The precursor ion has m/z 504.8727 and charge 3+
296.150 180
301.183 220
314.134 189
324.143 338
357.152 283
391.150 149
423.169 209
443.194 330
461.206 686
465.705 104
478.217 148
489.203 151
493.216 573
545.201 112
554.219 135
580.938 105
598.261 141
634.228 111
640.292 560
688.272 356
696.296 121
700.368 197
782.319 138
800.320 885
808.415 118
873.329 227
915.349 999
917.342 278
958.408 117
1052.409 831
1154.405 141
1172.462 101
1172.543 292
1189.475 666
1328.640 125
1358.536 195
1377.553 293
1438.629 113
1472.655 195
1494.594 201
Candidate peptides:
- HWHHN[+0.9840]C[+57.0215]FSC[+57.0215]AR (confidence 0.99)
Formula: C64H85N23O17S2; Precursor error: +1.8 ppm; Backbone bonds with an ion: 9 of 10; Taxon: Homo sapiens; Measured neutral mass: 1511.596 Da; Order not fixed by the main ion series: A10-R11
Peak assignments:
296.150 a2
324.143 b2
357.152 b5^2
443.194 b3-H2O
461.206 b3
493.216 y4
545.201 b8-H2O^2
554.219 b8^2
598.261 b4
634.228 b9^2
640.292 y5
688.272 y10^2
782.319 y6-H2O
800.320 y6
873.329 b6
915.349 y7
1052.409 y8
1189.475 y9
1358.536 y10-NH3

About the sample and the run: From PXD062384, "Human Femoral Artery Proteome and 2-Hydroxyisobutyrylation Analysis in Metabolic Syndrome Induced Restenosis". The sample material stems from Homo sapiens. Protein cleavage by trypsin. The mass spectrometer used for acquisition was timsTOF Pro. The peak lists were processed by MaxQuant, which moves fragments of known charge to their 1+ m/z.